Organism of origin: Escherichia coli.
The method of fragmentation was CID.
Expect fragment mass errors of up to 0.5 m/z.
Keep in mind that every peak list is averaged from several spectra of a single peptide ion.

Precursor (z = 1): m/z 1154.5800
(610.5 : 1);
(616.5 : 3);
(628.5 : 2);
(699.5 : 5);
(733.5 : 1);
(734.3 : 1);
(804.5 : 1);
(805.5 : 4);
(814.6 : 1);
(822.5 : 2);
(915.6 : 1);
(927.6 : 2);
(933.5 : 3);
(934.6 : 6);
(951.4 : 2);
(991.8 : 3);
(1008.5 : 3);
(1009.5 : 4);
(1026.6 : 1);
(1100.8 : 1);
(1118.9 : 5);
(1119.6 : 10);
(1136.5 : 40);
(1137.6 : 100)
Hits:
#1 QVIDASHAEGK, 99%
Modifications: none | Intensity explained: 73% | Backbone bonds with an ion: 1 of 10 | Protein match: Phosphoenolpyruvate-protein phosphotransferase (ptsI, P08839) | Location: 487-497 | Taxon: Escherichia coli | Order not shown by the fragments: Q1-D4, A5-K11
Peak annotations: y7 699.5, b9-H2O 933.5, precursor-H2O 1136.5, precursor-NH3 1137.6